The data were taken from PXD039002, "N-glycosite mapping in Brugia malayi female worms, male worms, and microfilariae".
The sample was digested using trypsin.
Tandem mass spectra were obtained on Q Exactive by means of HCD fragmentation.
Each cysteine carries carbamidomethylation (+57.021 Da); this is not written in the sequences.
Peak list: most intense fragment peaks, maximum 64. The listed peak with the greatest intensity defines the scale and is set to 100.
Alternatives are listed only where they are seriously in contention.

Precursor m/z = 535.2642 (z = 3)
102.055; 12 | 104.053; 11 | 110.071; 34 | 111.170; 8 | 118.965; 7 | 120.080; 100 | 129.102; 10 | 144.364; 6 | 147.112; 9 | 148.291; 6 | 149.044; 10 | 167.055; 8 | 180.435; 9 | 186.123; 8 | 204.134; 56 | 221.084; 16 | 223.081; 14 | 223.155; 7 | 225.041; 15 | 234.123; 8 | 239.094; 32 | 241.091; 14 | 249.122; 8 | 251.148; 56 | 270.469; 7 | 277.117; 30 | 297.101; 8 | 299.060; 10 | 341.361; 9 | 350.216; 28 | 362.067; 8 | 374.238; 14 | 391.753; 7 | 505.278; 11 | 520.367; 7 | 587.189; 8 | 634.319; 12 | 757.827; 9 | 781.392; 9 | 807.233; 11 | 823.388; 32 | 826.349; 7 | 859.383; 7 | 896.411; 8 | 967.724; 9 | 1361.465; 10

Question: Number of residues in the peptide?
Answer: 14 residues in total.

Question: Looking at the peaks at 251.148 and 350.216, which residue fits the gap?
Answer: Spacing 99.068 -> valine (V), residue mass 99.068.

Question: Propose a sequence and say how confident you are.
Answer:
1) IHVTQEDFEMAVGK (high)

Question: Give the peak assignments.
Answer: {"y(1)": 147.112, "y(2)": 204.134, "y(4)": 374.238, "y(5)": 505.278, "y(6)": 634.319, "y(7)": 781.392, "y(8)": 896.411, "b(2)": 251.148, "b(3)": 350.216, "b(7)": 823.388, "y(1)-H2O": 129.102, "y(2)-H2O": 186.123, "a(2)": 223.155, "internal FE-CO": 249.122, "internal FE": 277.117, "imm(E)": 102.055, "imm(M)": 104.053, "imm(H)": 110.071, "imm(F)": 120.080}

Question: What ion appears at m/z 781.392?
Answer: The annotation at m/z 781.392 is y(7), which stands for the last 7 residues (FEMAVGK), charge 1+.

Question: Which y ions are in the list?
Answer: y1, y2, y4, y5, y6, y7 and y8.

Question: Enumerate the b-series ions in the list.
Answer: b2, b3 and b7.